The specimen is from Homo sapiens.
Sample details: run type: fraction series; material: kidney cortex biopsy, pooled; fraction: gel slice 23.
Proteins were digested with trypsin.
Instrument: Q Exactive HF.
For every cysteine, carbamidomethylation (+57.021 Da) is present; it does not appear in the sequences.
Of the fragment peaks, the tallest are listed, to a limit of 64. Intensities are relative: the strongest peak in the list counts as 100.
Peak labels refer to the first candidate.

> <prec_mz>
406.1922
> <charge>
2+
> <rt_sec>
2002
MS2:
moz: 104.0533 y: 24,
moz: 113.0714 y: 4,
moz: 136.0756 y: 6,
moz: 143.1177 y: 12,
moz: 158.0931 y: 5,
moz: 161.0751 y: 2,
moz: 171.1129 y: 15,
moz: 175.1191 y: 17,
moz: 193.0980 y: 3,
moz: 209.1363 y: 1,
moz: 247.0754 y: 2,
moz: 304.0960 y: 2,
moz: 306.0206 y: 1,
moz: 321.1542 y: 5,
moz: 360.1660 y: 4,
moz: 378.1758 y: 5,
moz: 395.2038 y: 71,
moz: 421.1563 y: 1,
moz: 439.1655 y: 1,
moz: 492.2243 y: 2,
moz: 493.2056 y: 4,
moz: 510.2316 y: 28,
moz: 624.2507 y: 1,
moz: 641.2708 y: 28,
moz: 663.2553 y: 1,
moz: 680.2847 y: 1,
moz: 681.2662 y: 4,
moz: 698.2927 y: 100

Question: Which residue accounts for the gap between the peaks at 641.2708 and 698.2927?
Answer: A gap of 57.0219 fits glycine (G), residue mass 57.0215.

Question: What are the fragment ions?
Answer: 175.1191 y(1) +R | 395.2038 y(3) +GY | 510.2316 y(4) +D | 641.2708 y(5) +M | 698.2927 y(6) +G | 171.1129 b(2) +LG | 158.0931 y(1)-NH3 | 321.1542 y(2)-NH3 | 378.1758 y(3)-NH3 | 492.2243 y(4)-H2O | 493.2056 y(4)-NH3 | 624.2507 y(5)-NH3 | 680.2847 y(6)-H2O | 681.2662 y(6)-NH3 | 143.1177 a(2) | 247.0754 internal MD | 304.0960 internal GMD | 104.0533 M immonium | 136.0756 Y immonium

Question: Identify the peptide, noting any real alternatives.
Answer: LGMDGYR
Match confidence: high
Also possible: n/a